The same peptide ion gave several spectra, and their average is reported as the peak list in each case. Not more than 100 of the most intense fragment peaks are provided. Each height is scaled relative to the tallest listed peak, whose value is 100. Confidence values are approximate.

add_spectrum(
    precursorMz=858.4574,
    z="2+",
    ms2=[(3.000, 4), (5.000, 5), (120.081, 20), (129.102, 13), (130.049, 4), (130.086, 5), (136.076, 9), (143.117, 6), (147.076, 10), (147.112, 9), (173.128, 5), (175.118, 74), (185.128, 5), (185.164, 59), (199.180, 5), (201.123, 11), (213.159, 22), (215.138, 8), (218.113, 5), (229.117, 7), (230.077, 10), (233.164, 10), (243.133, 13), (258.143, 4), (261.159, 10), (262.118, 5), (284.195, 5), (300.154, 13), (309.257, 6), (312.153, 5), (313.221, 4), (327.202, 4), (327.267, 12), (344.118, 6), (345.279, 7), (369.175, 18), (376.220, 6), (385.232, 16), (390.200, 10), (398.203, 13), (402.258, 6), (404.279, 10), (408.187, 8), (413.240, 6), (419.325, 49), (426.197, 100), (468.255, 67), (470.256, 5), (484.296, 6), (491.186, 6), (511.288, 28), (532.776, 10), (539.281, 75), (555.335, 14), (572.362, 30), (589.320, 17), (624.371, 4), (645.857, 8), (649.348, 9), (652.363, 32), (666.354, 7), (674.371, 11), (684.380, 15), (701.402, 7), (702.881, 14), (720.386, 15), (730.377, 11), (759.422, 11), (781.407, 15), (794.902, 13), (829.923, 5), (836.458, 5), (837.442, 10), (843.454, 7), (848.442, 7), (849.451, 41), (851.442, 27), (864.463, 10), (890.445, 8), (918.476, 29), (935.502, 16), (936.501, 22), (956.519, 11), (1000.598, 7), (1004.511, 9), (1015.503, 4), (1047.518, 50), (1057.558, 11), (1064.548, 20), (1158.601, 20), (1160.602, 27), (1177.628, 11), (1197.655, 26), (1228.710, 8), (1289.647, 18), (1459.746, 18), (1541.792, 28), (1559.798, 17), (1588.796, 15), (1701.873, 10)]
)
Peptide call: Q[-17.0265]SLGGLIEAYEAVARR (confident)
Monoisotopic mass: 1714.9002 Da; Matched intensity: 58%; Backbone bonds with an ion: 12 of 15; Order not fixed by the main ion series: Q1-S2, A12-V13, A14-R15
Fragment annotation:
b5	426.197
b6	539.281
y1	175.118
y8^2+	468.255
y9-NH3	1047.518
prec-H2O^2+	849.451
b7	652.363
y5	572.362
y8-NH3	918.476
a6	511.288
b15	1541.792
y10-NH3	1160.602
y9	1064.548
b4	369.175
y10^2+	589.320
y8	935.502
y3-NH3	385.232
b8	781.407
y6-NH3	684.380
y5-NH3	555.335
y13^2+	702.881
EAV internal	300.154
IE internal	243.133
a5	398.203
y10	1177.628
y14^2+	759.422
y12^2+	674.371
SL internal	201.123
y9^2+	532.776
y7	864.463
imm Y	136.076
b5-H2O	408.187
IE-CO internal	215.138
y11^2+	645.857
y6	701.402
y4-NH3	484.296
GLIE internal	413.240
y3	402.258
GLI internal	284.195
SL-CO internal	173.128
b3	312.153
SLG internal	258.143
b10	1015.503
a7	624.371

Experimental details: The sample was sourced from Escherichia coli. Ion dissociation was performed by HCD.